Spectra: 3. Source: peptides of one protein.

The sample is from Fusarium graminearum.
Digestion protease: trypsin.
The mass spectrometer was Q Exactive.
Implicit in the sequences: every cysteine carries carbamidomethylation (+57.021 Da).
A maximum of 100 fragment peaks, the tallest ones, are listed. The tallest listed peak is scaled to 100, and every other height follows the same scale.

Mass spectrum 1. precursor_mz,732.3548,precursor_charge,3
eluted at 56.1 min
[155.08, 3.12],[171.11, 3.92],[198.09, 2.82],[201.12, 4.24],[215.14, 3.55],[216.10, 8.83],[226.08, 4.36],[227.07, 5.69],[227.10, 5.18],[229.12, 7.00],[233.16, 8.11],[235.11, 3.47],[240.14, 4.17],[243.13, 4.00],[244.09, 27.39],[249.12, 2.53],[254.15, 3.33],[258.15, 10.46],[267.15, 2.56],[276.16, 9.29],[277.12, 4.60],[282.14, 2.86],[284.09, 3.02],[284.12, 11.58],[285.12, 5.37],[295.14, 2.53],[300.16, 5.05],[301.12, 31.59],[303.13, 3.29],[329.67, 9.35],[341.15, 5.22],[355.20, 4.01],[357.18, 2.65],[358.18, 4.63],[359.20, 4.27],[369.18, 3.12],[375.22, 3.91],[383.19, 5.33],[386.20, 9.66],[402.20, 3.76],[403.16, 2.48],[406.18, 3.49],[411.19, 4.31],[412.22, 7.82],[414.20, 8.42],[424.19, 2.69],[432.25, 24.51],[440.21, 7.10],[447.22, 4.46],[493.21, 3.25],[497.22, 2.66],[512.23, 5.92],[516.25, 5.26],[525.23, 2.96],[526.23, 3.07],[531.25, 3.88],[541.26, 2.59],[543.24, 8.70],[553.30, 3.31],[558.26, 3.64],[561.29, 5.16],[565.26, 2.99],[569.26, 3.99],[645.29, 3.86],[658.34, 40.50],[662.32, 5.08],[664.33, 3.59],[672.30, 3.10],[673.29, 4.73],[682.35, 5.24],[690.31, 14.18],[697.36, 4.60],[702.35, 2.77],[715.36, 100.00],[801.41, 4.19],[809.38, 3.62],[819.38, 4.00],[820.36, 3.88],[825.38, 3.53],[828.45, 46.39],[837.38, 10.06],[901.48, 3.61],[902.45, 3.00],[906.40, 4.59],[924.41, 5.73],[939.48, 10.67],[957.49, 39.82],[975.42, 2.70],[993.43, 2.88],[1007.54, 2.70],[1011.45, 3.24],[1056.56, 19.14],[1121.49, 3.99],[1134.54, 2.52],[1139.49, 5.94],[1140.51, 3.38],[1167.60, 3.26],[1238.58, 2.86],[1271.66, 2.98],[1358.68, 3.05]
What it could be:
- DQGIEFFSSQVELGPEGVEK: firm, 99%
Ions assigned:
ion	m/z
y7	715.36
y8	828.45
y6	658.34
y9	957.49
b3	301.12
b2	244.09
y4	432.25
y10	1056.56
b6	690.31
int(GPE)	284.12
y9-H2O	939.48
y2-H2O	258.15
b7	837.38
a4	386.20
y6^2	329.67
y2	276.16
a2	216.10
b5	543.24
b4	414.20
int(VE)	229.12
int(PEGVE)	512.23
b8	924.41
b2-NH3	227.07
int(SSQ-H2O)	285.12
int(PEGV)	383.19
int(GPEG)	341.15
int(PE)	227.10
y5	561.29
a6	662.32
int(GIE)	300.16
b6-NH3	673.29
y7^2	358.18
int(EF)	277.12
y7-H2O	697.36
b8-H2O	906.40
int(GIEF)	447.22
b2-H2O	226.08
int(VE-CO)	201.12
int(IE)	243.13
b7-H2O	819.38
b10-H2O	1121.49
int(GI)	171.11
y3	375.22
int(SSQV)	402.20
a7	809.38
int(IE-CO)	215.14
int(EFF-H2O)	406.18
int(FS)	235.11
int(SSQ)	303.13
y11-NH3	1167.60
b9	1011.45
int(GP)	155.08
b6-H2O	672.30
y13	1358.68
b3-NH3	284.09
y12	1271.66
b5-H2O	525.23
b9-H2O	993.43
b11	1238.58
int(GIE-H2O)	282.14
int(EFF)	424.19
int(QVE)	357.18
int(FF-CO)	267.15
int(FF)	295.14
int(EF-CO)	249.12

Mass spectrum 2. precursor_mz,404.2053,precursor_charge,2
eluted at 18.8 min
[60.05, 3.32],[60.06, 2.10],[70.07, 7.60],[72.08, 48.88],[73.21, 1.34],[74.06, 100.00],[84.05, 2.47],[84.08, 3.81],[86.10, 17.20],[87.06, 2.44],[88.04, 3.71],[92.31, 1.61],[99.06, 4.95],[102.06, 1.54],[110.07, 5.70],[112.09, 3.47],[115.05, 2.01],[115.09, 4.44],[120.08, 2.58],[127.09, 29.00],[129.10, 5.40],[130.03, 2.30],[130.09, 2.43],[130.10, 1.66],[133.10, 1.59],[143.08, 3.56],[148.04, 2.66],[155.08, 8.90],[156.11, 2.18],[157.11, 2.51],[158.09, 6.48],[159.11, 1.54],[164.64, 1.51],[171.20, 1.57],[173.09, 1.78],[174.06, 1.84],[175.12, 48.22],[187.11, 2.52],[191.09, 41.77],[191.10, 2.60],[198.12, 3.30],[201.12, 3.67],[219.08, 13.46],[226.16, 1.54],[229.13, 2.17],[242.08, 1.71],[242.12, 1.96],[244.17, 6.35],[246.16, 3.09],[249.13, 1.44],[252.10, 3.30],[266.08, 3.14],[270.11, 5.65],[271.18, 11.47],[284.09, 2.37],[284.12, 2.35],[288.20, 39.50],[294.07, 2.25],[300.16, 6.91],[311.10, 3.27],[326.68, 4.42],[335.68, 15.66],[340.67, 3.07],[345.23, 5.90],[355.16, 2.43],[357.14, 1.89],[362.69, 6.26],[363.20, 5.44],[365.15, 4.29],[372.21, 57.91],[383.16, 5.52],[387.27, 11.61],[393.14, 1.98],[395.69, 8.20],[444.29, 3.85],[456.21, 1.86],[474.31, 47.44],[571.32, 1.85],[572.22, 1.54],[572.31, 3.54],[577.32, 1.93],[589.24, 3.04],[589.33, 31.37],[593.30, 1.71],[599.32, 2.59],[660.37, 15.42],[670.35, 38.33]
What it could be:
- M[+15.9949]ADSVLR: firm, 99%
Ions assigned:
ion	m/z
prec-CH4SO^2	372.21
imm. V	72.08
y1	175.12
y4	474.31
a2	191.09
y2	288.20
y5	589.33
imm. L/I	86.10
y6	660.37
b2	219.08
y3	387.27
y2-NH3	271.18
b2-CH4SO	155.08
prec-NH3^2	395.69
y1-NH3	158.09
b3-CH4SO	270.11
imm. D	88.04
y5-NH3	572.31
imm. R-NH3	112.09
imm. S	60.05
int(SV)	187.11
y1-H2O	157.11
b4-CH4SO	357.14
b5-CH4SO	456.21
y5-H2O	571.32
int(SV-CO)	159.11

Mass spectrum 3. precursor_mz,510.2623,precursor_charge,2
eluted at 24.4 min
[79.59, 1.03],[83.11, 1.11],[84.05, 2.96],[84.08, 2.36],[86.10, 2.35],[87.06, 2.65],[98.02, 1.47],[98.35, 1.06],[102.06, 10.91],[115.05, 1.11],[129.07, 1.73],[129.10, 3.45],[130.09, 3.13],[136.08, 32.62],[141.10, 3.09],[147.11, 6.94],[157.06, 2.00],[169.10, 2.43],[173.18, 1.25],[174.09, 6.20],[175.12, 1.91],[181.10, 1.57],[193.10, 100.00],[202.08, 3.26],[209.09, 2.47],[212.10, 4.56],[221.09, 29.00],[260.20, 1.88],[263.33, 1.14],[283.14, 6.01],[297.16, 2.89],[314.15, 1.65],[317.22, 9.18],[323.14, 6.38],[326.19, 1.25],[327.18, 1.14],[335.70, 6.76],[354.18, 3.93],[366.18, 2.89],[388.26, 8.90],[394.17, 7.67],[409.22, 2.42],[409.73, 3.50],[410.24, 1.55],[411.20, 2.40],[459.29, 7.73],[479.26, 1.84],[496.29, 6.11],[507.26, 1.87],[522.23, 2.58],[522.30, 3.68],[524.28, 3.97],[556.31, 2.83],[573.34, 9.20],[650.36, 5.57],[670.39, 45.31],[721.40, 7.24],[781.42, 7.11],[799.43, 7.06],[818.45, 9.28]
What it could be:
- GYEPNAAGLK: firm, 99%
Ions assigned:
ion	m/z
a2	193.10
y7	670.39
imm. Y	136.08
b2	221.09
imm. E	102.06
y6	573.34
y3	317.22
y4	388.26
y5	459.29
y8-H2O	781.42
y8	799.43
y1	147.11
y7^2	335.70
int(PNA)	283.14
int(PN)	212.10
int(PNAAGL)	524.28
int(PNAA)	354.18
y1-H2O	129.10
y1-NH3	130.09
imm. E-H2O	84.05
y6-NH3	556.31
imm. N	87.06
int(PNAAG)	411.20
imm. K-NH3	84.08
imm. L/I	86.10
y2	260.20
int(AG)	129.07
int(NAAG)	314.15
y7-NH3^2	327.18

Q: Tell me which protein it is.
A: Malate dehydrogenase (FUG_LOCUS477691, A0A2H3HBP4, Gibberella zeae).

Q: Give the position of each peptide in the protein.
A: GYEPNAAGLK (74-83), MADSVLR (251-257), DQGIEFFSSQVELGPEGVEK (278-297).

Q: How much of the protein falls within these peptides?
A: They cover 37 of 336 residues (11%).